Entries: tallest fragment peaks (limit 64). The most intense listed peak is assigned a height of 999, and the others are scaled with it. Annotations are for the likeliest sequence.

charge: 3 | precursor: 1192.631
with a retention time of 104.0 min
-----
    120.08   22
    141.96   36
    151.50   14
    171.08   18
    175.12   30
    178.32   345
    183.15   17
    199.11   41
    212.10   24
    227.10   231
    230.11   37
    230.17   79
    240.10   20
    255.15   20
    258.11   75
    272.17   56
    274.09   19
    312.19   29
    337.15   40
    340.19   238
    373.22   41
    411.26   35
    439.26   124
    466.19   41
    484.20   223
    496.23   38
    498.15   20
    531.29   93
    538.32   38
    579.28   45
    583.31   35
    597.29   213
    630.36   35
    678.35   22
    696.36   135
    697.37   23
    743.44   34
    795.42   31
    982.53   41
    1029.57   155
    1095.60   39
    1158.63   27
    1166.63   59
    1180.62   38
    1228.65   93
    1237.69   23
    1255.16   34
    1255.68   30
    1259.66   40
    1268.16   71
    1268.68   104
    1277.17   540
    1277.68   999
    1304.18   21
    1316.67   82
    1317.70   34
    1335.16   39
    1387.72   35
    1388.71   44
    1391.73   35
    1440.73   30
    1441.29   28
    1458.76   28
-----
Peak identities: 175.12 y1 +R | 272.17 y2 +P | 373.22 y3 +T | 531.29 y5 +SA | 630.36 y6 +V | 743.44 y7 +L | 1029.57 y10 +SQA | 1158.63 y11 +E | 1259.66 y12 +T | 1316.67 y13 +G | 1387.72 y14 +A | 1458.76 y15 +A | 1228.65 y21++ | 1277.17 y22++ +P | 171.08 b2 +(ac)-AG | 258.11 b3 +S | 484.20 b5 +PE | 597.29 b6 +L | 696.36 b7 +V | 795.42 b8 +V | 1317.70 b23++ | 255.15 y2-NH3 | 1440.73 y15-H2O | 1268.16 y22-H2O++ | 1268.68 y22-NH3++ | 240.10 b3-H2O | 337.15 b4-H2O | 466.19 b5-H2O | 579.28 b6-H2O | 678.35 b7-H2O | 230.11 a3 | 199.11 internal-TP | 227.10 internal-PE | 340.19 internal-PEL | 439.26 internal-PELV | 538.32 internal-PELVV | 230.17 cleaved tag | 1277.68 y22++ M+1 | 1388.71 y14 M+1
Proposed sequence: (ac)-AGSPELVVLDPPWDK(tmt)ELAAGTESQALVSATPR
Confidence: 0.99
Intensity explained: 80%
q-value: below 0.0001
Source protein: Kinetochore-associated protein NSL1 homolog (NSL1, Q96IY1)
Taxon: Homo sapiens
Precursor neutral mass: 3574.871 Da
Order not shown by the fragments: A1-G2, P4-E5, L9-D10, P12-L17, Q24-A25, S28-A29

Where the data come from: Sample from Homo sapiens. Experimental condition: material: cultured cells. The digest was prepared with trypsin. The instrument was Orbitrap Fusion Lumos, and the fragmentation method was HCD.